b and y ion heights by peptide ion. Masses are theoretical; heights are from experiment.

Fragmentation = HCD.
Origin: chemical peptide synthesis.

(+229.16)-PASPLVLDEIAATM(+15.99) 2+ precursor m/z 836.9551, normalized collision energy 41
166.053 679 y1
267.101 539 y2
327.223 100 b1
338.138 50 y3
398.260 310 b2
485.292 509 b3
582.345 20 b4
695.429 999 b5
794.497 749 b6
907.581 190 b7
1022.608 320 b8
1151.651 270 b9
1264.735 30 b10
1335.772 20 b11

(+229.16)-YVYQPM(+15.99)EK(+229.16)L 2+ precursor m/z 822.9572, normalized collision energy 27
393.234 460 b1
489.360 240 y2
492.302 559 b2
618.402 50 y3
655.365 350 b3
757.410 440 b8 2+
783.424 999 b4
862.491 689 y5
990.549 120 y6
1153.612 220 y7
1156.555 60 b7
1252.681 150 y8

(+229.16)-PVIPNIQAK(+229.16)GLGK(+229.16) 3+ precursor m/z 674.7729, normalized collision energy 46
327.223 50 b1
376.276 170 y1
426.291 999 b2
433.297 200 y2
480.834 30 y5 2+
516.352 40 y6 2+
539.375 490 b3
546.381 90 y3
580.382 30 y7 2+
603.403 290 y4
636.924 20 y8 2+
693.945 20 y9 2+
710.458 20 b9 2+
742.472 110 y10 2+
750.471 150 b5
799.014 10 y11 2+
863.555 30 b6
960.661 80 y5
991.614 30 b7
1031.698 80 y6
1062.651 10 b8
1159.756 50 y7
1272.840 20 y8
1386.883 20 y9
1483.936 60 y10

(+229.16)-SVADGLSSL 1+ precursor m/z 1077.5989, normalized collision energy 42
132.102 10 y1
219.134 20 y2
317.202 999 b1
416.271 430 b2
487.308 180 b3
602.335 629 b4
659.356 290 b5
772.440 50 b6
859.472 20 b7

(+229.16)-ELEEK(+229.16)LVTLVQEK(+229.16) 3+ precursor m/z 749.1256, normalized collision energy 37
376.276 390 y1
505.318 250 y2
600.866 779 b6 2+
633.377 529 y3
650.400 649 b7 2+
700.924 779 b8 2+
732.445 480 y4
757.466 509 b9 2+
807.000 589 b10 2+
845.529 290 y5
935.551 220 b12 2+
944.082 310 y12 2+
946.577 430 y6
1045.646 999 y7

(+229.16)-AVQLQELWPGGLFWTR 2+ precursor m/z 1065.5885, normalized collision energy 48
175.119 220 y1
276.167 50 y2
301.207 999 b1
400.276 539 b2
462.246 50 y3
467.251 20 y8 2+
528.334 569 b3
609.314 30 y4
641.418 160 b4
769.477 150 b5
779.420 10 y6
898.520 150 b6
933.494 80 y8
1011.604 30 b7
1119.573 10 y9
1232.657 20 y10

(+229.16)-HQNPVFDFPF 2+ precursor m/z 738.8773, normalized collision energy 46
166.086 34 y1
263.139 999 y2
367.229 842 b1
410.207 11 y3
495.288 572 b2
609.331 920 b3
706.383 101 b4
805.452 45 b5
1067.547 45 b7

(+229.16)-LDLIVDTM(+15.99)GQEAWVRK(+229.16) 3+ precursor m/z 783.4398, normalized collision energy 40
316.226 40 y3 2+
343.254 210 b1
376.276 400 y1
409.266 20 y4 2+
444.784 210 y5 2+
458.281 999 b2
532.377 60 y2
571.365 599 b3
601.846 70 y8 2+
684.449 519 b4
783.518 190 b5
817.525 40 y4
888.562 80 y5
898.545 240 b6
999.592 40 b7
1017.604 40 y6

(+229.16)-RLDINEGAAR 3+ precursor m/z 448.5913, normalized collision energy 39
175.119 260 y1
193.639 90 b1 2+
246.156 60 y2
250.181 20 b2 2+
307.695 999 b3 2+
317.193 50 y3
364.237 20 b4 2+
374.215 270 y4
386.271 20 b1
421.258 110 b5 2+
485.780 90 b6 2+
503.257 110 y5
514.290 260 b7 2+
549.809 110 b8 2+
585.327 30 b9 2+
614.382 30 b3
617.300 100 y6
730.384 110 y7
845.411 10 y8
958.495 10 y9
1027.573 10 b7

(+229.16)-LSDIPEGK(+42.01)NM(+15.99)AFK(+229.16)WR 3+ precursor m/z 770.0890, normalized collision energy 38
175.119 190 y1
343.254 210 b1
359.732 20 y3 2+
361.198 70 y2
430.286 70 b2
433.266 30 y4 2+
468.784 90 y5 2+
545.313 999 b3
658.397 410 b4
712.887 20 y9 2+
718.456 30 y3
755.450 20 b5
825.935 40 y11 2+
865.525 30 y4
882.477 10 y12 2+
884.493 80 b6
936.562 40 y5
941.514 30 b7
1111.620 20 b8
1197.640 10 y7
1225.663 10 b9

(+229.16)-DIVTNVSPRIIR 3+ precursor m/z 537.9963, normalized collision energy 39
175.119 999 y1
288.203 90 y2
327.724 190 y5 2+
345.197 470 b1
371.240 90 y6 2+
401.287 160 y3
420.774 80 y7 2+
458.281 959 b2
477.796 90 y8 2+
528.320 410 y9 2+
557.350 879 b3
577.854 220 y10 2+
606.351 320 b9 2+
634.396 679 y11 2+
654.441 100 y5
658.397 410 b4
662.893 200 b10 2+
719.435 250 b11 2+
741.473 90 y6
772.440 699 b5
840.541 30 y7
871.509 100 b6
954.584 20 y8
958.541 50 b7
1055.632 70 y9
1154.700 30 y10

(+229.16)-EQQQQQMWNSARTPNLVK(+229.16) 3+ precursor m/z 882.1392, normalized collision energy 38
359.213 589 b1
376.276 999 y1
400.266 50 y5 2+
475.344 250 y2
487.271 420 b2
564.359 90 y8 2+
588.428 120 y3
607.875 130 y9 2+
615.330 330 b3
664.896 90 y10 2+
702.471 80 y4
743.389 310 b4
757.936 100 y11 2+
799.524 569 y5
823.456 100 y12 2+
871.447 340 b5
872.923 110 b12 2+
887.485 140 y13 2+
900.572 150 y6
923.447 50 b13 2+
951.515 100 y14 2+
999.506 240 b6
1015.544 80 y15 2+
1028.995 130 b15 2+
1130.546 190 b7
1135.071 160 b17 2+
1316.625 50 b8

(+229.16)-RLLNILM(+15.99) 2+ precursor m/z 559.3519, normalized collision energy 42
166.053 340 y1
279.137 100 y2
363.745 999 b4 2+
386.271 100 b1
420.287 410 b5 2+
476.829 170 b6 2+
499.355 30 b2
612.439 70 b3
726.482 569 b4
839.566 140 b5
952.651 20 b6

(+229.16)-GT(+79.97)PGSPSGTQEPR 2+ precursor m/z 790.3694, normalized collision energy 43
175.119 240 y1
272.172 999 y2
287.192 270 b1
401.214 20 y3
468.206 100 b2
529.273 30 y4
687.342 30 y6
774.374 20 y7
871.427 160 y8
958.459 50 y9
1015.480 50 y10
1112.533 480 y11
1308.567 20 b11